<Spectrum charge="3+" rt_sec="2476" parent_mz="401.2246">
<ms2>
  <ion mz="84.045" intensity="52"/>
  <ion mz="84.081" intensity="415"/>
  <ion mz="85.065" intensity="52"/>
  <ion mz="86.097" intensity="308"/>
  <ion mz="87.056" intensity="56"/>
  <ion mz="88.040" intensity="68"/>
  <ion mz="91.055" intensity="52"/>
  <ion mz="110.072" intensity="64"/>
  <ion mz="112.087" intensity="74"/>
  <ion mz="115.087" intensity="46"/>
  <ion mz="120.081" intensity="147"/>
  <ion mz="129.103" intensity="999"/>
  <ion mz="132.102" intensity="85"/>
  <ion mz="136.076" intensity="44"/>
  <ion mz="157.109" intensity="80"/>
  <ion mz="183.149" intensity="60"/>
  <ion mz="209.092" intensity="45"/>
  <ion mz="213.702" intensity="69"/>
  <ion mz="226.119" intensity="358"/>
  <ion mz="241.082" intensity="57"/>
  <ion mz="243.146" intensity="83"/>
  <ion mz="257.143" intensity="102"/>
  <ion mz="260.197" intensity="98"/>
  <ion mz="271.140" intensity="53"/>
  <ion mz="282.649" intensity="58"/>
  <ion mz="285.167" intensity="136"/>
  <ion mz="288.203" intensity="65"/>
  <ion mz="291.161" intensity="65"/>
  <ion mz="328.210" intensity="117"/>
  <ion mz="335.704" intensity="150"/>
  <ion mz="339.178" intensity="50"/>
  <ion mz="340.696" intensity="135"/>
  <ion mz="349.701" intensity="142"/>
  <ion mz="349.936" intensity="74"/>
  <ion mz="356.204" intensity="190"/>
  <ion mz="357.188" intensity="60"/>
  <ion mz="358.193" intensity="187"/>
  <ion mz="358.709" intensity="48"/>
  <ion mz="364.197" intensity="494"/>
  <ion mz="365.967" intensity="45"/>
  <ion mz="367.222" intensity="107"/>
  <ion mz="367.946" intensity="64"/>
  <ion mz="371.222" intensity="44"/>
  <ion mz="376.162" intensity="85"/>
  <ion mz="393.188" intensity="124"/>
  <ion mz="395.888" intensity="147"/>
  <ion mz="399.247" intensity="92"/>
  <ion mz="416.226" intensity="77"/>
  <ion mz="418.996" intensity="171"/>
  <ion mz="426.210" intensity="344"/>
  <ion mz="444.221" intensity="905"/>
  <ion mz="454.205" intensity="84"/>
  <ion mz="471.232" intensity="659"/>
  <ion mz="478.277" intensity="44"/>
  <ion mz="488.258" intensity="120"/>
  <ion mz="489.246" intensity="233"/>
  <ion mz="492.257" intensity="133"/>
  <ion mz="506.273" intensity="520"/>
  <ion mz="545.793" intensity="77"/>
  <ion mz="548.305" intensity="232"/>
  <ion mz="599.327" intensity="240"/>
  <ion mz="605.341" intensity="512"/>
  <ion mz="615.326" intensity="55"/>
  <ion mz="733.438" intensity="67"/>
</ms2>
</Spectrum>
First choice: REASPLSSNKL, 0.99
PTMs: none | Molecular formula: C50H88N16O18 | Calculated monoisotopic mass: 1200.6463 Da | Precursor error: +4.8 ppm | Explained intensity: 26% | Cleavages seen: 6 of 10 | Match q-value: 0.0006 | Order not shown by the fragments: R1-A3, S7-N9
Annotated peaks: y1 at 132.102, y2 at 260.197, y5 at 548.305, b3 at 357.188, b4 at 444.221, b5^2 at 271.140, b3-H2O at 339.178, b4-H2O at 426.210, a4 at 416.226, E-H2O immonium at 84.045, K-NH3 immonium at 84.081, L/I immonium at 86.097, N immonium at 87.056, R-NH3 immonium at 112.087

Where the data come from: Material from Homo sapiens was analysed. Recorded for this sample: strain: HAP1; material: cultured cells; extract: HLA class I immunopeptides (W6/32 immunoprecipitation). Undigested sample; no protease applied. Instrument and fragmentation method: Q Exactive HF, HCD.